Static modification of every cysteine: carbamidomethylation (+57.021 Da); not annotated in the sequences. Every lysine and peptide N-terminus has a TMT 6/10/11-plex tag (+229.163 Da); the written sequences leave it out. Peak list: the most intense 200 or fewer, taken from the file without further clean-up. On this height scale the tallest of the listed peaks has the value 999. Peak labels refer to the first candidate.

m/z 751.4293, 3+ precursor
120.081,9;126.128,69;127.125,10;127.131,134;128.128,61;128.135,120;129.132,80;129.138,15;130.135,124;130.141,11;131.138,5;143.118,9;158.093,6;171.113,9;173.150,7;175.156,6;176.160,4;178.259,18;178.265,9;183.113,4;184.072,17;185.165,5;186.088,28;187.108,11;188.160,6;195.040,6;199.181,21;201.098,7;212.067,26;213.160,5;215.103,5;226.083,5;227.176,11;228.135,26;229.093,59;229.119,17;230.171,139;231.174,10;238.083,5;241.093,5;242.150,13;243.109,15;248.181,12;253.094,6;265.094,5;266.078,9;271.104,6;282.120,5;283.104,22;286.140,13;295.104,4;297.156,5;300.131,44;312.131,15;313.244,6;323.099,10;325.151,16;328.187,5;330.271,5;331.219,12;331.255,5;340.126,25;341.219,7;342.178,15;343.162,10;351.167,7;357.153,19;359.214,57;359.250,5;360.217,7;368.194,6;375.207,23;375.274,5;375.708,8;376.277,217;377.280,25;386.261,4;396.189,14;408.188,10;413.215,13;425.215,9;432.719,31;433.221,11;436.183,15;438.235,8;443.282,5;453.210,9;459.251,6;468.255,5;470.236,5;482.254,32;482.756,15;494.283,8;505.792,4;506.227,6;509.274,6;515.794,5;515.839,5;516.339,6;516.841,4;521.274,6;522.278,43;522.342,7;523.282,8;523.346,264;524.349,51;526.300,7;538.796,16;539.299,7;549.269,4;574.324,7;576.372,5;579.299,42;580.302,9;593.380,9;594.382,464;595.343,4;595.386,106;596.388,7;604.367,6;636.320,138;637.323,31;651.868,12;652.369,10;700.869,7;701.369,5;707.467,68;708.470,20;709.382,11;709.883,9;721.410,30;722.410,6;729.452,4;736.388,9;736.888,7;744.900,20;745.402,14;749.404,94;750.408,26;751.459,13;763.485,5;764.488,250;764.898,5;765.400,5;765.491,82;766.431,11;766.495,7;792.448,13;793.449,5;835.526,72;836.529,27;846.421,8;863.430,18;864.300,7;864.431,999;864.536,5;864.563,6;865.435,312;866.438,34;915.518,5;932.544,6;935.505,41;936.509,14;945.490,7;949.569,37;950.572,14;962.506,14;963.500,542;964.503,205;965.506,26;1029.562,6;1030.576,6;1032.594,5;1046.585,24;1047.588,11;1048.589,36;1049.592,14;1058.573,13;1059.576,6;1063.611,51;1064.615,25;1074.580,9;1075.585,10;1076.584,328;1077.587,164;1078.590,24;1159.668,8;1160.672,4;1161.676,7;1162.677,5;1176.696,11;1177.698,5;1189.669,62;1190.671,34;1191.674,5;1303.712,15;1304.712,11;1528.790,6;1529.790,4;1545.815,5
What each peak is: 120.081: Imm-F; 126.128: reporter ion; 127.125: reporter ion; 127.131: reporter ion; 128.128: reporter ion; 128.135: reporter ion; 129.132: reporter ion; 129.138: reporter ion; 130.135: reporter ion; 130.141: reporter ion; 131.138: reporter ion; 143.118: GL-CO internal; 158.093: NA-CO internal; 171.113: GL internal; 185.165: VL-CO internal; 186.088: NA internal; 187.108: DV-CO internal; 199.181: LI-CO internal; 201.098: NN-CO internal; 213.160: VL internal; 215.103: DV internal; 227.176: LI internal; 228.135: IN internal; 229.093: NN internal; 229.119: LD internal; 230.171: intact tag; 231.174: intact tag iso1; 242.150: AGI internal; 243.109: NAG internal; 286.140: GLD internal; 300.131: NNA internal; 328.187: LDV internal; 331.219: a1; 341.219: LIN internal; 342.178: INN internal; 343.162: GGLD internal; 357.153: NNAG internal; 359.214: b1; 359.250: y1-NH3; 360.217: b1 iso1; 376.277: y1; 377.280: y1 iso1; 413.215: INNA internal; 494.283: a2; 522.278: b2; 523.282: b2 iso1; 523.346: y2; 524.349: y2 iso1; 576.372: y3-H2O; 579.299: b3; 580.302: b3 iso1; 594.382: y3; 595.386: y3 iso1; 596.388: y3 iso2; 636.320: b4; 637.323: b4 iso1; 707.467: y4; 708.470: y4 iso1; 721.410: a5; 722.410: a5 iso1; 749.404: b5; 750.408: b5 iso1; 764.488: y5; 765.491: y5 iso1; 766.495: y5 iso2; 835.526: y6; 836.529: y6 iso1; 846.421: b6-H2O; 864.431: b6; 865.435: b6 iso1; 866.438: b6 iso2; 932.544: y7-NH3; 935.505: a7; 936.509: a7 iso1; 945.490: b7-H2O; 949.569: y7; 950.572: y7 iso1; 963.500: b7; 964.503: b7 iso1; 965.506: b7 iso2; 1046.585: y8-NH3; 1047.588: y8-NH3 iso1; 1048.589: a8; 1049.592: a8 iso1; 1058.573: b8-H2O; 1059.576: b8-H2O iso1; 1063.611: y8; 1064.615: y8 iso1; 1076.584: b8; 1077.587: b8 iso1; 1078.590: b8 iso2; 1159.668: y9-NH3; 1160.672: y9-NH3 iso1; 1161.676: a9; 1162.677: a9 iso1; 1176.696: y9; 1177.698: y9 iso1; 1189.669: b9; 1190.671: b9 iso1; 1191.674: b9 iso2; 1303.712: b10; 1304.712: b10 iso1; 1528.790: b13-NH3; 1529.790: b13-NH3 iso1; 1545.815: b13
Likeliest peptide: EYGGLDVLINNAGIAFK
Assignment confidence: 99%
Runners-up: none
Error: +1.9 ppm
Intensity explained: 88%
Backbone bonds with an ion: 16 of 16
Order not shown by the fragments: none

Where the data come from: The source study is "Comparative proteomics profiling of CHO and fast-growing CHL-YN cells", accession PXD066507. organism=Cricetulus griseus. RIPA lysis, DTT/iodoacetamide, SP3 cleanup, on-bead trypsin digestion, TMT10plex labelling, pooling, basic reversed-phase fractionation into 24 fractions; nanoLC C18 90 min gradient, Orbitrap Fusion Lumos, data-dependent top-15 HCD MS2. Recorded for this sample: tmt channels: CHO-K1-IgG cells, CHL-YN-IgG cells, lung tissue (triplicates); fraction: 24. Protease: trypsin. Fragmentation was carried out by HCD, with Orbitrap Fusion Lumos as the instrument.